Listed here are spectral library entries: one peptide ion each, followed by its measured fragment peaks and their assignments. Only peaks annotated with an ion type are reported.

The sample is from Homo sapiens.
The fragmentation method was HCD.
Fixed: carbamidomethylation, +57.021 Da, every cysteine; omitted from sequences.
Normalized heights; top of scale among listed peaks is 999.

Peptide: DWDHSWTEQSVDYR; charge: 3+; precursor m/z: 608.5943
{101.071, 97} "imm. Q";{102.055, 170} "imm. E";{110.071, 200} "imm. H";{136.076, 165} "imm. Y"
{159.092, 98} "imm. W";{175.119, 161} "y1";{225.098, 77} "internal HS";{231.097, 43} "internal TE"
{253.093, 101} "internal DH";{274.119, 114} "a2";{321.155, 72} "y2-17";{338.182, 999} "y2"
{340.125, 42} "internal DHS";{453.209, 186} "y3";{526.204, 81} "a4";{552.278, 84} "y4"
{554.199, 82} "b4";{623.218, 64} "b5-18";{639.309, 284} "y5";{641.227, 118} "b5"
{749.358, 44} "y6-18";{750.343, 113} "y6-17";{767.368, 145} "y6";{809.299, 53} "b6-18"
{827.310, 43} "b6";{896.413, 43} "y7";{910.343, 82} "b7-18"
Conf.: 99%

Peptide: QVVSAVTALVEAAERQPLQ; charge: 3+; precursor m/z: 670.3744
{101.071, 303} "a1";{130.050, 662} "y1-17";{147.076, 966} "y1";{183.149, 455} "internal PL-28"
{185.128, 400} "internal AL";{200.139, 698} "a2";{211.144, 319} "internal PL";{228.135, 462} "b2"
{229.118, 282} "internal VE";{260.160, 286} "y2";{357.215, 560} "y3";{467.261, 341} "b5-18"
{641.373, 445} "y5";{667.383, 341} "b7-18";{738.415, 580} "b8-18";{756.424, 374} "b8"
{770.417, 644} "y6";{817.951, 621} "b16-18^2";{841.451, 859} "y7";{912.490, 821} "y8"
{1041.536, 999} "y9";{1140.602, 338} "y10"
Conf.: 99%